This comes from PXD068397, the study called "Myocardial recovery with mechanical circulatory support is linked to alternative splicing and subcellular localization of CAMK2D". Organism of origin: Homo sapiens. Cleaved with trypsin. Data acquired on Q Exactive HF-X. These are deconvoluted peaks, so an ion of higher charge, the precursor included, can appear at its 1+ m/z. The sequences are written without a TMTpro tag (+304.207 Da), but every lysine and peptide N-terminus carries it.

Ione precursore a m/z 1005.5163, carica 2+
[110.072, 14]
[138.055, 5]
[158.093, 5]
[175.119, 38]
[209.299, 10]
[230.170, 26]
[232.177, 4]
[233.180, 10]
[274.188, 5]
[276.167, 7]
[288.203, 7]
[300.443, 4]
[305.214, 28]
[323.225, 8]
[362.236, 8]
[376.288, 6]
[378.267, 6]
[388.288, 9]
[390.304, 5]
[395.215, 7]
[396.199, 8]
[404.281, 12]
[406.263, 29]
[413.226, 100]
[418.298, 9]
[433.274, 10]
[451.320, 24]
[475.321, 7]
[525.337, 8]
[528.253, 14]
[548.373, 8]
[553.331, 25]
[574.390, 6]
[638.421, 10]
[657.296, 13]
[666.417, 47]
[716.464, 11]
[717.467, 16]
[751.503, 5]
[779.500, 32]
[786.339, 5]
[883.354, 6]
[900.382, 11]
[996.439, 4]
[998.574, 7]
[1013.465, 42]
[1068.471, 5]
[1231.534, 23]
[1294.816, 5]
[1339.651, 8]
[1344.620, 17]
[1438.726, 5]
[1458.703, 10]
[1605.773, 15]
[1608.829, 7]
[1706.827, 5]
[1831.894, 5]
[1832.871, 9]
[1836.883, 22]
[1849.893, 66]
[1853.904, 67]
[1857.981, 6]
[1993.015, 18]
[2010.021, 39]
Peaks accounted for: 110.07: immonium H; 158.09: y1-NH3+; 175.12: y1+; 276.17: y2+; 305.21: intact tag; 378.27: a1+; 395.22: y3-H2O+; 396.20: y3-NH3+; 406.26: b1+; 413.23: y3+; 525.34: a2+; 528.25: y4+; 553.33: b2+; 638.42: a3+; 657.30: y5+; 666.42: b3+; 751.50: a4+; 779.50: b4+; 786.34: y6+; 883.35: y7-NH3+; 900.38: y7+; 996.44: y8-NH3+; 1013.47: y8+; 1231.53: y9+; 1344.62: y10+; 2010.02: precursor+
Possible sequences:
#1 TFLIW[+31.9898]INEEDHTR: good
Chemical formula: C84[13C]7H137N21[15N]2O28
Theoretical neutral mass: 2009.0179 Da
Precursor error: +0.1 ppm
Matched intensity: 54%
Cleavages seen: 12 of 12
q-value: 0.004
Protein match: Creatine kinase S-type, mitochondrial (CKMT2, P17540)
Protein positions: 258-270
Taxon: Homo sapiens
Measured neutral mass: 2009.018 Da
Order not fixed by the main ion series: none